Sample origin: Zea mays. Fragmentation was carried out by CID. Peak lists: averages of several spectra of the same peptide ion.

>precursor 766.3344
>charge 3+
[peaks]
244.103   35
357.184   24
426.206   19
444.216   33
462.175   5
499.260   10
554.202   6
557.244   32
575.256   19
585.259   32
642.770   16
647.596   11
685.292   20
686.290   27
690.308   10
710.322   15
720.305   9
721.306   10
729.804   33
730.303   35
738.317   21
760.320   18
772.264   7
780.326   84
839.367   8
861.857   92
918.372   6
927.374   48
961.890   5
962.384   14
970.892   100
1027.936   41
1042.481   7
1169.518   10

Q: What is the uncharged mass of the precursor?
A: With 1.00728 as the proton mass, (m/z − 1.00728) × 3 = 2295.981 Da.

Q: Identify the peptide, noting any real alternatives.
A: GWLSMYTSSDPASSHNQDSAR [99%]

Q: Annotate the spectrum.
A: 690.308 y_6, 1169.518 y_11, 585.259 y_11^2, 642.770 y_12^2 +D, 686.290 y_13^2 +S, 729.804 y_14^2 +S, 780.326 y_15^2 +T, 861.857 y_16^2 +Y, 927.374 y_17^2 +M, 970.892 y_18^2 +S, 647.596 y_18^3, 685.292 y_19^3 +L, 244.103 b_2 +GW, 357.184 b_3 +L, 444.216 b_4 +S, 575.256 b_5 +M, 738.317 b_6 +Y, 839.367 b_7 +T, 918.372 y_17-H2O^2, 961.890 y_18-H2O^2, 962.384 y_18-NH3^2, 426.206 b_4-H2O, 557.244 b_5-H2O, 720.305 b_6-H2O, 710.322 a_6, 760.320 prec-H2O^3, 730.303 y_14^2 iso1